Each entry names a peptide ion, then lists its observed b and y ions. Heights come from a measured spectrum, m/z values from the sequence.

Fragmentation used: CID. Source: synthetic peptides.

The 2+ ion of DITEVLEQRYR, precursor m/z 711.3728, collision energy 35
229.118 2 b2
330.166 6 b3
338.182 6 y2
376.196 1 y5++
432.738 2 y6++
459.209 6 b4
482.272 13 y7++
494.283 2 y3
546.793 2 y8++
558.277 7 b5
597.317 7 y9++
622.342 29 y4
624.317 1 b10++
653.859 100 y10++
671.361 4 b6
751.385 3 y5
800.404 1 b7
864.469 4 y6
928.462 1 b8
963.537 2 y7
1084.563 7 b9
1092.580 1 y8
1193.627 1 y9
1247.627 8 b10

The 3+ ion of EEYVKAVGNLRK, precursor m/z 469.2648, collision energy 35
147.113 2 y1
208.653 1 y3++
259.092 5 b2
265.674 4 y4++
294.185 17 y5++
303.214 5 y2
343.719 5 y6++
360.682 1 b6++
379.238 17 y7++
410.216 1 b7++
416.298 5 y3
422.156 1 b3
438.727 1 b8++
443.285 58 y8++
492.819 28 y9++
521.224 1 b4
530.341 6 y4
552.290 1 b10++
574.351 100 y10++
587.362 30 y5
630.341 14 b11++
638.872 7 y11++
649.319 1 b5
686.431 4 y6
720.356 1 b6
757.468 2 y7
819.425 1 b7
876.446 1 b8
885.563 1 y8
990.489 1 b9

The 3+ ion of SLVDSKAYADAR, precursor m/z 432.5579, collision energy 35
175.119 1 y1
181.095 1 y3++
201.123 10 b2
216.614 1 y4++
246.156 5 y2
298.145 1 y5++
300.192 2 b3
315.676 1 b6++
333.664 1 y6++
351.195 1 b7++
361.183 1 y3
397.711 1 y7++
415.219 1 b4
432.220 1 y4
432.727 1 b8++
441.227 4 y8++
468.245 1 b9++
498.741 19 y9++
502.251 1 b5
525.759 1 b10++
548.275 100 y10++
561.277 1 b11++
595.283 1 y5
604.817 1 y11++
630.346 1 b6
666.321 1 y6
701.383 1 b7
794.416 1 y7
864.446 1 b8
881.448 1 y8
935.483 1 b9

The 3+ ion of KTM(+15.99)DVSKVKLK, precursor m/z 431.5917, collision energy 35
147.113 3 y1
189.096 1 b3++
230.150 1 b2
244.184 4 y4++
260.197 5 y2
296.144 1 b5++
308.231 5 y5++
339.660 3 b6++
351.747 6 y6++
377.185 2 b3
388.292 4 y3
401.281 95 y7++
403.707 1 b7++
453.242 1 b8++
458.795 1 y8++
487.360 16 y4
492.212 47 b4
517.289 9 b9++
532.313 8 y9++
573.831 71 b10++
582.836 100 y10++
591.281 3 b5
615.455 4 y5
678.313 4 b6
702.487 4 y6
801.556 1 y7
806.408 1 b7
905.476 2 b8
916.583 1 y8

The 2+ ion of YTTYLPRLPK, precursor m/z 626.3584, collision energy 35
244.166 5 y2
265.118 9 b2
357.250 2 y3
362.247 3 y6++
366.166 5 b3
443.779 6 y7++
448.237 2 b7++
494.303 46 y8++
504.779 1 b8++
513.351 5 y4
529.229 4 b4
544.827 16 y9++
553.306 4 b9++
610.404 100 y5
642.313 3 b5
723.488 29 y6
739.366 1 b6
886.551 21 y7
895.467 3 b7
987.599 24 y8
1008.551 13 b8
1088.646 2 y9
1105.604 2 b9

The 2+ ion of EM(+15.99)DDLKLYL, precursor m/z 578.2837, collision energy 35
277.085 24 b2
295.165 70 y2
325.218 1 y5++
392.112 1 b3
408.249 22 y3
431.205 2 b7++
440.245 1 y7++
507.139 4 b4
512.736 78 b8++
536.344 100 y4
620.223 13 b5
649.428 25 y5
748.318 13 b6
764.455 11 y6
861.402 28 b7
879.482 33 y7
1024.466 21 b8
1026.518 1 y8

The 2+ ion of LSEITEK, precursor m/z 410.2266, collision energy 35
147.113 3 y1
201.123 30 b2
276.155 3 y2
310.169 1 y5++
330.166 6 b3
353.685 2 y6++
377.203 13 y3
443.250 4 b4
490.287 20 y4
544.298 1 b5
619.330 100 y5
673.340 3 b6
706.362 61 y6

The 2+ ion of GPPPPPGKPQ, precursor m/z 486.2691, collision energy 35
147.076 1 y1
155.081 8 b2
244.129 3 y2
252.134 10 b3
263.653 1 y5++
312.179 4 y6++
349.187 5 b4
360.706 3 y7++
364.708 1 b8++
372.224 1 y3
409.232 100 y8++
413.235 1 b9++
429.246 1 y4
446.240 2 b5
457.758 2 y9++
526.298 1 y5
543.293 1 b6
600.314 1 b7
623.351 8 y6
720.404 29 y7
728.409 3 b8
817.457 26 y8
825.462 1 b9

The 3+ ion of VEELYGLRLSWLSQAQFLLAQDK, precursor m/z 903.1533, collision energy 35
262.140 5 y2
344.205 1 y6++
358.161 3 b3
390.198 13 y3
461.235 60 y4
471.245 4 b4
480.761 1 b8++
517.287 2 y9++
537.303 1 b9++
574.320 51 y5
581.317 7 y10++
624.833 16 y11++
634.308 6 b5
673.859 16 b11++
681.375 8 y12++
687.404 37 y6
691.330 3 b6
730.401 19 b12++
774.414 22 y13++
804.414 8 b7
817.930 7 y14++
834.472 50 y7
837.946 21 b14++
873.465 52 b15++
874.473 24 y15++
937.494 25 b16++
952.523 19 y16++
960.515 15 b8
962.531 54 y8
1009.065 7 y17++
1011.028 38 b17++
1033.568 50 y9
1037.576 36 y18++
1067.570 67 b18++
1073.599 12 b9
1119.108 35 y19++
1124.112 100 b19++
1159.631 43 b20++
1160.631 49 b10
1161.626 34 y10
1175.650 14 y20++
1223.660 38 b21++
1240.171 25 y21++
1248.658 43 y11
1281.174 10 b22++
1304.692 3 y22++
1346.710 14 b11
1361.742 6 y12
1459.794 18 b12
1546.826 3 b13
1547.822 6 y13
1634.854 1 y14
1674.885 2 b14
1745.922 2 b15
1747.938 2 y15
1873.981 1 b16
1904.039 1 y16

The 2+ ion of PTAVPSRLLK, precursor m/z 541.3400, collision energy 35
199.108 6 b2
260.197 1 y2
270.145 17 b3
308.711 1 y5++
355.203 1 b7++
357.237 4 y6++
369.213 27 b4
373.281 1 y3
406.771 2 y7++
411.745 3 b8++
442.290 8 y8++
466.266 2 b5
468.287 6 b9++
492.814 10 y9++
529.382 3 y4
553.298 1 b6
616.414 2 y5
709.399 1 b7
713.467 100 y6
812.535 9 y7
822.483 4 b8
883.572 13 y8
935.567 10 b9
984.620 2 y9

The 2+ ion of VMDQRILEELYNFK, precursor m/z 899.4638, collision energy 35
294.181 6 y2
346.143 3 b3
408.224 10 y3
474.202 1 b4
493.260 1 b8++
528.274 1 y8++
557.782 5 b9++
571.287 12 y4
614.324 3 b10++
630.303 6 b5
662.867 1 y10++
684.372 17 y5
695.855 2 b11++
726.896 100 y11++
743.387 6 b6
752.877 2 b12++
784.409 7 y12++
813.414 16 y6
826.411 10 b13++
849.930 3 y13++
856.471 20 b7
942.457 8 y7
985.514 24 b8
1055.541 5 y8
1114.556 26 b9
1168.625 4 y9
1227.640 21 b10
1324.726 1 y10
1390.703 18 b11
1452.785 1 y11
1504.746 14 b12
1567.812 1 y12
1651.815 6 b13

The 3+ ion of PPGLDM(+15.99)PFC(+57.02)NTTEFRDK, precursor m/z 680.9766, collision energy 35
195.113 1 b2
252.134 2 b3
262.140 4 y2
283.158 5 y4++
365.218 6 b4
398.203 12 y6++
418.241 5 y3
448.727 9 y7++
480.245 41 b5
505.749 12 y8++
565.309 33 y4
585.764 17 y9++
627.281 100 b6
659.298 33 y10++
694.352 32 y5
707.825 26 y11++
724.333 3 b7
781.342 54 y12++
795.400 55 y6
838.856 9 y13++
871.402 27 b8
895.398 2 y14++
896.447 28 y7
923.909 28 y15++
947.909 53 b16++
1010.490 24 y8
1031.432 13 b9
1145.475 10 b10
1170.521 13 y9
1246.523 1 b11
1317.589 2 y10
1347.571 1 b12
1414.642 2 y11
1476.613 1 b13
1561.677 1 y12